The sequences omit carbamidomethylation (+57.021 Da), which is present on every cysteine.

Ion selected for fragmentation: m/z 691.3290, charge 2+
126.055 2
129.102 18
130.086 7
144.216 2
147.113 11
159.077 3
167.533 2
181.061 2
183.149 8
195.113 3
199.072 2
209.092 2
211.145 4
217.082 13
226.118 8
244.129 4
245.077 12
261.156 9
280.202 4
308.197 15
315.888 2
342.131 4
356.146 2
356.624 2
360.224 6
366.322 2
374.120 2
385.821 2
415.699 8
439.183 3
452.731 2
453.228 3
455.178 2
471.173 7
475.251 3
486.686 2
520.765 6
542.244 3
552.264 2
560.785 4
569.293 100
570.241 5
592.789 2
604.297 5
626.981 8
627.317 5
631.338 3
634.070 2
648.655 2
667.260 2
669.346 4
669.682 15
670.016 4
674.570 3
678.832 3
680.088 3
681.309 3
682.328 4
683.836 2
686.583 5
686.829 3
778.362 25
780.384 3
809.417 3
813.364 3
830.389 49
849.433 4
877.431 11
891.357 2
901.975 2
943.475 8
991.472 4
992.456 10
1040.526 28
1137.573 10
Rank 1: DEPPLPEEDVNK 99%
Modifications: none
Formula: C59H92N14O24
Monoisotopic mass: 1380.6409 Da
Precursor mass error: +1.8 ppm
Matched intensity: 72%
Bond coverage: 9 of 11
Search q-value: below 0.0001
Protein: Eukaryotic translation initiation factor 3 subunit H (LOC113501042, A0A7E5WAY5)
Residues: 272-283
Stretches of unproven order: D1-E2, P6-E7
Matched peaks: {"y(10)^2": 569.293, "y(7)": 830.389, "y(9)": 1040.526, "b(7)": 778.362, "y(1)-18": 129.102, "PPL internal": 308.197, "a(2)": 217.082, "b(2)": 245.077, "y(1)": 147.113, "y(10)": 1137.573, "y(2)": 261.156, "y(8)": 943.475, "y(7)^2": 415.699, "PL-28 internal": 183.149, "PEED internal": 471.173, "y(1)-17": 130.086, "y(9)^2": 520.765, "y(3)": 360.224, "PEEDV internal": 570.241, "y(5)": 604.297, "prec-18^2": 682.328, "y(2)-17": 244.129, "PL internal": 211.145, "y(10)-17^2": 560.785, "b(3)": 342.131, "b(4)": 439.183, "PLPEED internal": 681.309, "PP internal": 195.113, "y(7)-17": 813.364, "y(4)": 475.251, "EED internal": 374.120, "PEE internal": 356.146, "b(5)": 552.264}

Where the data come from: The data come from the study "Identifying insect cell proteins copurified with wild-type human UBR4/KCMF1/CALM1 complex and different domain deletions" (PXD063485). Sample origin: Trichoplusia ni. Recorded for this sample: strain: High Five cells; material: purified recombinant human UBR4/KCMF1/CALM1 complex with copurified insect proteins; extract: HisTrap affinity and size-exclusion purification. Digestion enzyme: trypsin. Mass spectrometer: Orbitrap Exploris 480. Fragmentation method: HCD.